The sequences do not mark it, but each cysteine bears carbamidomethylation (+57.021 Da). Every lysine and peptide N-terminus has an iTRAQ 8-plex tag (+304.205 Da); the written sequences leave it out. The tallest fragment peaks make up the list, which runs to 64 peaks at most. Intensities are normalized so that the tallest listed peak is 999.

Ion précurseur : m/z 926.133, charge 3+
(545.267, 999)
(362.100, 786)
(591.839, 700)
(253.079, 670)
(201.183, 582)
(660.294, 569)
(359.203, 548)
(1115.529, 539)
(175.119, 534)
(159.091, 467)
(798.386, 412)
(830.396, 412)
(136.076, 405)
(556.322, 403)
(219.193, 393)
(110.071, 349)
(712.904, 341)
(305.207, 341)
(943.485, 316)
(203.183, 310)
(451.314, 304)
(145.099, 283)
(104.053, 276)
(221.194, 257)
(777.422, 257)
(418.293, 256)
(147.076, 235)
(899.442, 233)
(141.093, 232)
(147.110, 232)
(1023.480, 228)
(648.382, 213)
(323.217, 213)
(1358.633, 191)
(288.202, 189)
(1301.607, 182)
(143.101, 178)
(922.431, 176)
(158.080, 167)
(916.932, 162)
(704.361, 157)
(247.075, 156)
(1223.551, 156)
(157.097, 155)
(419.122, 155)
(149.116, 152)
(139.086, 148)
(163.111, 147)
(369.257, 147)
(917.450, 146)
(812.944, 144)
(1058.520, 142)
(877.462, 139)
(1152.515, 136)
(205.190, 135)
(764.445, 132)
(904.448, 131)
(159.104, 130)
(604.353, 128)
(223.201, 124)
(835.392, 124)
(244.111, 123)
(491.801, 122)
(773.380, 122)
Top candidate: KMNEAIEEAETSMGETEIR
Chance of being right: 99%
Close rivals: none found
Matched intensity: 25%
Source protein: 26S proteasome non-ATPase regulatory subunit 6 (C7M84_014362, A0A423STL8)
Species: Penaeus vannamei
Order not shown by the fragments: M2-N3, G14-E17
Marked peaks:
(545.267, 999) = ?
(362.100, 786) = ?
(591.839, 700) = b5++
(253.079, 670) = ?
(201.183, 582) = ?
(660.294, 569) = ?
(359.203, 548) = ?
(1115.529, 539) = ?
(175.119, 534) = y1
(159.091, 467) = ?
(798.386, 412) = ?
(830.396, 412) = ?
(136.076, 405) = ?
(556.322, 403) = b4++
(219.193, 393) = ?
(110.071, 349) = ?
(712.904, 341) = b7++
(305.207, 341) = ?
(943.485, 316) = ?
(203.183, 310) = ?
(451.314, 304) = ?
(145.099, 283) = ?
(104.053, 276) = imm. M
(221.194, 257) = ?
(777.422, 257) = b8++
(418.293, 256) = ?
(147.076, 235) = ?
(899.442, 233) = ?
(141.093, 232) = ?
(147.110, 232) = ?
(1023.480, 228) = y9
(648.382, 213) = b6++
(323.217, 213) = ?
(1358.633, 191) = ?
(288.202, 189) = y2
(1301.607, 182) = ?
(143.101, 178) = ?
(922.431, 176) = y8
(158.080, 167) = ?
(916.932, 162) = ?
(704.361, 157) = y6
(247.075, 156) = ?
(1223.551, 156) = y11
(157.097, 155) = ?
(419.122, 155) = ?
(149.116, 152) = ?
(139.086, 148) = ?
(163.111, 147) = ?
(369.257, 147) = b1++
(917.450, 146) = ?
(812.944, 144) = b9++
(1058.520, 142) = ?
(877.462, 139) = b10++
(1152.515, 136) = y10
(205.190, 135) = ?
(764.445, 132) = ?
(904.448, 131) = ?
(159.104, 130) = ?
(604.353, 128) = ?
(223.201, 124) = ?
(835.392, 124) = y7
(244.111, 123) = ?
(491.801, 122) = b3++
(773.380, 122) = ?

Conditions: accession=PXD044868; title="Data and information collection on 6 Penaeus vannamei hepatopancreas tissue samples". Organism: Penaeus vannamei. The sample: material: hepatopancreas; treatment: white spot syndrome virus infection; time: 12 h post infection. The peptides result from digestion with trypsin. The data come from Q Exactive HF.